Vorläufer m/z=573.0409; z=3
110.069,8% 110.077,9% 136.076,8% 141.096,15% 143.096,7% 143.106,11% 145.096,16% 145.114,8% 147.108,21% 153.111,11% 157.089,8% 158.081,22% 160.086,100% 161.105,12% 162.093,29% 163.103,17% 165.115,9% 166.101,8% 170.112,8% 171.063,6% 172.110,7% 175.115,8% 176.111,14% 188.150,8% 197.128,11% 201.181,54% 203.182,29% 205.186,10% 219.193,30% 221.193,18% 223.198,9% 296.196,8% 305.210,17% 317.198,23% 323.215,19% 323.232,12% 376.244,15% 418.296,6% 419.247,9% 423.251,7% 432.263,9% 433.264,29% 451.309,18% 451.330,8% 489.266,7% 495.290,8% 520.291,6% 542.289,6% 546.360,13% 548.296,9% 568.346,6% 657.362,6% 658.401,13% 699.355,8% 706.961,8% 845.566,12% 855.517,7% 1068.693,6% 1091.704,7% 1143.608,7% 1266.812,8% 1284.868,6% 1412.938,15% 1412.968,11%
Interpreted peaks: 305.210 [cleaved tag]; 433.264 [b1]; 546.360 [b2]; 845.566 [y5]; 1068.693 [b7]; 1266.812 [b9]; 1284.868 [y9]
First choice: [iTRAQ8plex]-QIIGRPVVVK[iTRAQ8plex] (prob. 0.90)
Chemical formula: C65[13C]14H141N21[15N]2O18 | Monoisotopic mass: 1716.1235 Da | Error: -13.2 ppm | Matched intensity: 10% | Bonds covered: 5 of 9 | Source protein: U6 snRNA-associated Sm-like protein LSm6 (Lsm6, P62313) | Taxon: Mus musculus | Measured neutral mass: 1716.101 Da

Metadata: The sample was taken from Mus musculus. Recorded for this sample: material: cultured fibroblast cells; time: 24 h treatment; medium: DMEM with 10% fetal bovine serum; mixed in run: normal NIH-3T3 and Ras-transformed NIH-3T3 cells treated with vehicle (DMSO), geldanamycin, PU-H71 or pochoxime A. The digesting enzyme was trypsin. Spectra from TripleTOF 5600.